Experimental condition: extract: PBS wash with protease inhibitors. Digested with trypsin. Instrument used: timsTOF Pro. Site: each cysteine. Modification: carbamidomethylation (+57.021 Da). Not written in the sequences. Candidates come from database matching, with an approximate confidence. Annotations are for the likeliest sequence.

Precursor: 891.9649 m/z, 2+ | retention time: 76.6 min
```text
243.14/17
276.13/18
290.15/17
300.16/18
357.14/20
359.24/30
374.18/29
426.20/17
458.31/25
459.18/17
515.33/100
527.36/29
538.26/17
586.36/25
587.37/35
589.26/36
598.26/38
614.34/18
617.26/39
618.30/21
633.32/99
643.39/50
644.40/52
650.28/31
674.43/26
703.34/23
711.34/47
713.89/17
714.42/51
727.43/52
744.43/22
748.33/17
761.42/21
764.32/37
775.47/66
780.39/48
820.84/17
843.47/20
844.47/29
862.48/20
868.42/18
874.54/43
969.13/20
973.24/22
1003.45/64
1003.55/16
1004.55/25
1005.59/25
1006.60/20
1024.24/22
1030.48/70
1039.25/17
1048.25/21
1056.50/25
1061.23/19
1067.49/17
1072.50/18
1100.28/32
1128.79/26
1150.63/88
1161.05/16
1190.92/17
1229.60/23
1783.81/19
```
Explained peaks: 633.32 (y5+) | 780.39 (y6+ +F) | 1056.50 (y8+ +FE) | 614.34 (b6+) | 727.43 (b7+ +I) | 1003.55 (b9+ +FE) | 1150.63 (b10+ +F) | 243.14 (y2-NH3+)
Peptide matches:
1. LTGKDVIFEFPEFQL | 0.90
Modified residues: none
Calculated monoisotopic mass: 1781.9240 Da
Error: -4.9 ppm
Bond coverage: 4 of 14
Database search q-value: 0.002
Order taken from the database: L1-V6, F8-E9, P11-L15